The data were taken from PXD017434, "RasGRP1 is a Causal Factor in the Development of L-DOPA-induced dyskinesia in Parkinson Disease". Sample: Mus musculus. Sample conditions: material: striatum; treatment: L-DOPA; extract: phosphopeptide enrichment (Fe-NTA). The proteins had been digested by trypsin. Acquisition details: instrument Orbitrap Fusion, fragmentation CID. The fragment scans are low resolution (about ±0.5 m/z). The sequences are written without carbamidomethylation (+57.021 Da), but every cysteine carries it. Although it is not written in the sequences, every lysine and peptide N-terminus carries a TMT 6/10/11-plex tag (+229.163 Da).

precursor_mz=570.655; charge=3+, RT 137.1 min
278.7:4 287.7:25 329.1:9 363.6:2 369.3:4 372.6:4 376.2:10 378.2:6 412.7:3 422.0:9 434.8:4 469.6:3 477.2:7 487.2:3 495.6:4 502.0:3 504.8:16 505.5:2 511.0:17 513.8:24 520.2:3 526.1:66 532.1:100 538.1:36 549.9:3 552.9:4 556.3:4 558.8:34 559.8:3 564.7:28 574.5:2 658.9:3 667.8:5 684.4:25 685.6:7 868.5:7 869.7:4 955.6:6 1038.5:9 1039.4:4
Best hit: LLLDPSST[Phospho]PTK (0.99)
Theoretical neutral mass: 1708.9418 Da
Intensity explained: 48%
Bond coverage: 6 of 10
From protein: Ragulator complex protein LAMTOR1 (Lamtor1, Q9CQ22)
Taxon: Mus musculus
Residues whose order the peaks leave open: L1-D4, P5-S6
Annotation:
278.7 4 unassigned
287.7 25 y3(2+)
329.1 9 y4-98(2+)
363.6 2 unassigned
369.3 4 unassigned
372.6 4 y5-98(2+)
376.2 10 y1
378.2 6 y4(2+)
412.7 3 unassigned
422.0 9 y5(2+)
434.8 4 b6(2+)
469.6 3 unassigned
477.2 7 y2
487.2 3 unassigned
495.6 4 unassigned
502.0 3 unassigned
504.8 16 y7-18(2+)
505.5 2 unassigned
511.0 17 unassigned
513.8 24 y7(2+)
520.2 3 unassigned
526.1 66 unassigned
532.1 100 unassigned
538.1 36 prec-98(3+)
549.9 3 unassigned
552.9 4 unassigned
556.3 4 y3-18
558.8 34 unassigned
559.8 3 unassigned
564.7 28 prec-18(3+)
574.5 2 y3
658.9 3 b10-18(2+)
667.8 5 b10(2+)
684.4 25 b4 or y10(2+)
685.6 7 unassigned
868.5 7 b6
869.7 4 b6 13C
955.6 6 b7
1038.5 9 b8-98
1039.4 4 b8-98 13C